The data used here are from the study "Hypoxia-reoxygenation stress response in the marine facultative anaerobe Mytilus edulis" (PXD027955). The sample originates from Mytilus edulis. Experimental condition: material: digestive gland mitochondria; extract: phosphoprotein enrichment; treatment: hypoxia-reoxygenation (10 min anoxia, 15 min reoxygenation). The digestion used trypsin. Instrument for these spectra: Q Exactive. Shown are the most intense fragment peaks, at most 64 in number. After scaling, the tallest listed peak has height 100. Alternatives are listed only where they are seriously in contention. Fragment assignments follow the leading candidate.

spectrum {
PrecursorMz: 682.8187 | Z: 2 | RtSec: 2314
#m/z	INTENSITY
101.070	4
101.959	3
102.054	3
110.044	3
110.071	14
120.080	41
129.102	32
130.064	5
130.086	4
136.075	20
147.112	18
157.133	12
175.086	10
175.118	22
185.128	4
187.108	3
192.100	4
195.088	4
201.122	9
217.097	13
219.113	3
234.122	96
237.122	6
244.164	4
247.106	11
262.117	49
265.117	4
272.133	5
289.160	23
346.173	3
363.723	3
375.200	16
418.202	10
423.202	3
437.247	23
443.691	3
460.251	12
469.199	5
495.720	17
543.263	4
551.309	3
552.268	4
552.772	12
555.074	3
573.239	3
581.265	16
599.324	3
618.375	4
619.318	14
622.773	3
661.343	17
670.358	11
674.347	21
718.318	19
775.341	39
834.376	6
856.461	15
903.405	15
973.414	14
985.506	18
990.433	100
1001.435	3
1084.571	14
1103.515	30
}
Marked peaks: 101.070 [imm Q]; 102.054 [imm E]; 110.071 [imm H]; 120.080 [imm F]; 136.075 [imm Y]; 175.118 [y1]; 195.088 [internal-GH]; 201.122 [internal-IS]; 234.122 [a2]; 262.117 [b2]; 272.133 [y2-NH3]; 289.160 [y2]; 375.200 [b3]; 418.202 [y3]; 443.691 [y7-NH3++]; 495.720 [y8++]; 543.263 [y9-H2O++]; 581.265 [y4]; 718.318 [y5]; 775.341 [y6]; 903.405 [y7]; 973.414 [y8-NH3]; 990.433 [y8]; 1103.515 [y9]
Shortlist: {"NFISQGHYENR": "secure"}
Modified residues: none; Elemental formula: C59H85N19O19; Calculated monoisotopic mass: 1363.6269 Da; Source protein: Vacuolar proton pump subunit B (MEDL_8795, A0A8S3QEM3); Residues: 448-458; Species: Mytilus edulis; Observed mass: 1363.623 Da